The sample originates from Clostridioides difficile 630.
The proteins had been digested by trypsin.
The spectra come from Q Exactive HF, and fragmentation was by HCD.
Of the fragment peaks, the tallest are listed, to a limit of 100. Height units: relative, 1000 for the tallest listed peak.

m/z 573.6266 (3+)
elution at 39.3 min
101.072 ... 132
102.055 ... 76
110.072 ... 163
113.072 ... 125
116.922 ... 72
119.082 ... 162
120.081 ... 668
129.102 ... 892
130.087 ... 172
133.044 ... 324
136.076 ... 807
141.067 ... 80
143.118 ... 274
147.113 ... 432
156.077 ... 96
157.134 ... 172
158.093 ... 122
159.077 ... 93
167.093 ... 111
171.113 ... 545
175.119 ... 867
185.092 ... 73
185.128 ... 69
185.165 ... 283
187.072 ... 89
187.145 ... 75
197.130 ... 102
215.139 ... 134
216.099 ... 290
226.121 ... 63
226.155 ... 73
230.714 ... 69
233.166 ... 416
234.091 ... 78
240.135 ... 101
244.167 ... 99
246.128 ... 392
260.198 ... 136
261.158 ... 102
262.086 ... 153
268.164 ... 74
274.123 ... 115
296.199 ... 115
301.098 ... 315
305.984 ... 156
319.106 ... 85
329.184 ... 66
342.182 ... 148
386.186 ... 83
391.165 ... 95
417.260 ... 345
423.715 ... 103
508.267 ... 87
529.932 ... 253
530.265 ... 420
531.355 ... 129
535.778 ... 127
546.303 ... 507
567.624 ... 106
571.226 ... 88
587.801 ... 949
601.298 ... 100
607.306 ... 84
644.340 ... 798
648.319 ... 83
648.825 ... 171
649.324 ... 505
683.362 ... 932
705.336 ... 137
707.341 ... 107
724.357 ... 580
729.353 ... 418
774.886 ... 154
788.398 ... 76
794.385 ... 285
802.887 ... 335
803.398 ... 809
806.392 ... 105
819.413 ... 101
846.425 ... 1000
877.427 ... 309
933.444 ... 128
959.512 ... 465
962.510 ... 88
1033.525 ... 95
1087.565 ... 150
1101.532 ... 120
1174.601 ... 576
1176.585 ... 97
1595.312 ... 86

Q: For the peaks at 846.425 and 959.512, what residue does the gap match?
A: Measured gap 113.087 versus residue mass 113.084: a match to leucine or isoleucine (L/I).

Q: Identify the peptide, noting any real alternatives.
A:
#1 LGTC[+57.0215]LSQLYHENKR [confident]

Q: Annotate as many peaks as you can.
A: {"immonium Q": 101.072, "immonium E": 102.055, "immonium H": 110.072, "immonium C(cam)": 133.044, "immonium Y": 136.076, "GT-H2O internal": 141.067, "a2": 143.118, "y1-NH3": 158.093, "GT internal": 159.077, "b2": 171.113, "y1": 175.119, "SQ internal": 216.099, "TC[+57.0215]-CO internal": 234.091, "a3": 244.167, "C[+57.0215]L-CO internal": 246.128, "TC[+57.0215] internal": 262.086, "C[+57.0215]L internal": 274.123, "GTC[+57.0215]-H2O internal": 301.098, "GTC[+57.0215] internal": 319.106, "LSQ internal": 329.184, "y5++": 342.182, "y3": 417.260, "y6++": 423.715, "y8-NH3++": 535.778, "y4": 546.303, "p-H2O+++": 567.624, "y9++": 587.801, "y10++": 644.340, "y5": 683.362, "y11++": 724.357, "y12++": 774.886, "y13-H2O++": 794.385, "y13++": 803.398, "y6": 846.425, "y7": 959.512, "y8": 1087.565, "y9": 1174.601}

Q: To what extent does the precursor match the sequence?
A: A theoretical m/z of 573.6263 puts the error at +0.6 ppm.

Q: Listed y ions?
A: y1, y3, y4, y5, y6, y7, y8, y9, y10, y11, y12 and y13.

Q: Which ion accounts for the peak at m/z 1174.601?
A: The ion observed at m/z 1174.601 is y9. It represents the last 9 residues (SQLYHENKR), charge 1+.

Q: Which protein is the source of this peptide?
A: UPF0371 protein CD630_08980 (CD630_08980, Q18A92), residues 182 to 195.